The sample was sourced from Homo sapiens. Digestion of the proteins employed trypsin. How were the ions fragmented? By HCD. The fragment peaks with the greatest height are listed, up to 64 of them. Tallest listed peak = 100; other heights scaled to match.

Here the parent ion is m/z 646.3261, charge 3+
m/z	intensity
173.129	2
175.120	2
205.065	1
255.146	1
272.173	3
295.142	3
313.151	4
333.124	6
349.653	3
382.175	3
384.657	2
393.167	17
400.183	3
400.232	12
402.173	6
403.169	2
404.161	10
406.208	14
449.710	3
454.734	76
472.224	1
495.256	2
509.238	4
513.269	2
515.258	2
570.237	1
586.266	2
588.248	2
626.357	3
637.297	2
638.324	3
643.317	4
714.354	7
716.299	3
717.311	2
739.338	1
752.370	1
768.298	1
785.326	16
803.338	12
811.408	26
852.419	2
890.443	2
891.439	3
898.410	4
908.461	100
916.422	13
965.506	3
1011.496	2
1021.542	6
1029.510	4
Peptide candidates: {"M(+15.99)GQAPSQSLLPPAQDQPR": "99%"}
Precursor mass error: +4.8 ppm; Bond coverage: 15 of 17; Protein match: Serine/arginine repetitive matrix protein 2 (SRRM2, Q9UQ35); Precursor neutral mass: 1935.956 Da
What each peak is:
y1 175.12
b2 205.07
y2-NH3 255.15
y2 272.17
PSQ-H2O internal 295.14
PSQ internal 313.15
b3 333.12
PSQS internal 400.18
y3 400.23
b4 404.16
y7++ 406.21
y8++ 454.73
PPAQD internal 509.24
PSQSL internal 513.27
y4 515.26
b6-H2O 570.24
b6 588.25
PSQSLL internal 626.36
PPAQDQ internal 637.30
y5 643.32
y6 714.35
b7 716.30
b8-CH4SO 739.34
b8-H2O 785.33
b8 803.34
y7 811.41
b9-CH4SO 852.42
y8-H2O 890.44
y8-NH3 891.44
b9-H2O 898.41
y8 908.46
b9 916.42
b10-CH4SO 965.51
b10-H2O 1011.50
y9 1021.54
b10 1029.51